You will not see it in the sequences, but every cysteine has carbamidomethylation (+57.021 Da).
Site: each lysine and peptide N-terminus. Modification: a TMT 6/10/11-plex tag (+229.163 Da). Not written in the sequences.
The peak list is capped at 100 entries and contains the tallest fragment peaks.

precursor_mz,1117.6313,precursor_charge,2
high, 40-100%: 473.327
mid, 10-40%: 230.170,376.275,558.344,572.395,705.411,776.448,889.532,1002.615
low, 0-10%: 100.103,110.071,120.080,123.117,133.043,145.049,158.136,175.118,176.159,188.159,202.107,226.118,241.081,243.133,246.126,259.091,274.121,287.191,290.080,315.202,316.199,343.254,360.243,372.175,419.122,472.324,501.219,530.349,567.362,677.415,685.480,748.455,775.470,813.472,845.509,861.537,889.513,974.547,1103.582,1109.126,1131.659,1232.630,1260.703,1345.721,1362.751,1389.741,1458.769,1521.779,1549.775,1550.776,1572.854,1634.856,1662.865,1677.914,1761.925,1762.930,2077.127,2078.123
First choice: GTGIFAILEEECIVPK (high)
Elemental formula: C96[13C]8H170N20[15N]2O29S | Theoretical neutral mass: 2233.2434 Da | Mass error: +2.1 ppm | Matched intensity: 80% | Backbone bonds with an ion: 13 of 15 | From protein: Myosin motor domain-containing protein (NEMVEDRAFT_v1g4553, A7RUF9) | Location: 2-17 | Protein's organism: Nematostella vectensis | Order not fixed by the main ion series: T2-I4
Peak labels:
immonium F 120.080
immonium C(cam) 133.043
whole tag 230.170
int(EE-H2O) 241.081
int(LE) 243.133
int(CI-CO) 246.126
int(EE) 259.091
int(CI) 274.121
b1 287.191
int(EC) 290.080
a2 360.243
int(LEE) 372.175
y1 376.275
int(EEC) 419.122
y2 473.327
int(LEEE) 501.219
a4 530.349
b4 558.344
y3 572.395
a5 677.415
y4 685.480
b5 705.411
a6 748.455
b6 776.448
y5 845.509
a7 861.537
b7 889.532
y6 974.547
b8 1002.615
b9 1131.659
y8 1232.630
b10 1260.703
y9 1345.721
b11 1389.741
a12 1521.779
b12 1549.775
a13 1634.856
b13 1662.865
b14 1761.925

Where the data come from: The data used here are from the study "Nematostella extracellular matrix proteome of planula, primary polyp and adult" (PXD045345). Source organism: Nematostella vectensis. Experimental condition: material: decellularized mesoglea (extracellular matrix). Digested with trypsin. Tandem mass spectra were obtained on Q Exactive.